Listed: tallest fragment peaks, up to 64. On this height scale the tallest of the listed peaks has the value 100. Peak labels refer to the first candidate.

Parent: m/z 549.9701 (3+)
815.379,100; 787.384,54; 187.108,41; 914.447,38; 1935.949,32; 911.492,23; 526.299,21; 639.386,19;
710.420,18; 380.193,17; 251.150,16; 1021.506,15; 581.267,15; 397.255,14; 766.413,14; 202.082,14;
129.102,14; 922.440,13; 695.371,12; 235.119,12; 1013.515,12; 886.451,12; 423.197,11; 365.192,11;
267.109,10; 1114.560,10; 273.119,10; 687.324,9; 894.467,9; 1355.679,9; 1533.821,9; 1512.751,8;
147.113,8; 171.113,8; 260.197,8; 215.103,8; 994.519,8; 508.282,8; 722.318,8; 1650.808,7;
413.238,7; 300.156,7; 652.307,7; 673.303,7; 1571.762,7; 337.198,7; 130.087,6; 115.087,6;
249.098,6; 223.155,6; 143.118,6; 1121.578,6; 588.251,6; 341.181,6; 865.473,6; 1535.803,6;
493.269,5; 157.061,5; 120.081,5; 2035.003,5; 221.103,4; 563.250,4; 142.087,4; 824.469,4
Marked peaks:
147.113 → y1
695.371 → y6
766.413 → y7
865.473 → y8
994.519 → y9
493.269 → y13+++
171.113 → b2
413.238 → b4
129.102 → y1-H2O
130.087 → y1-NH3
1355.679 → b13-H2O
143.118 → a2
120.081 → F immonium
Match: LGLEIQEVAGTDFKK 0.90
Modifications: none; Elemental formula: C74H122N18O24; Monoisotopic mass: 1646.8879 Da; Precursor mass error: +0.3 ppm; Share of listed intensity explained: 13%; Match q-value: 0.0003; Organism: Nematostella vectensis; Stretches of unproven order: L1-G2, L3-E4, I5-Q6, G10-K14

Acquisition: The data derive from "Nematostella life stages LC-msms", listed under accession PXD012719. Species of origin: Nematostella vectensis. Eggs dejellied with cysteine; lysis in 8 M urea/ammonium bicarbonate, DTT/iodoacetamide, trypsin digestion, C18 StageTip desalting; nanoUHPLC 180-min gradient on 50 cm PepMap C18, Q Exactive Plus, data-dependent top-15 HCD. The protease here was trypsin. These are deconvoluted peaks, so an ion of higher charge, the precursor included, can appear at its 1+ m/z.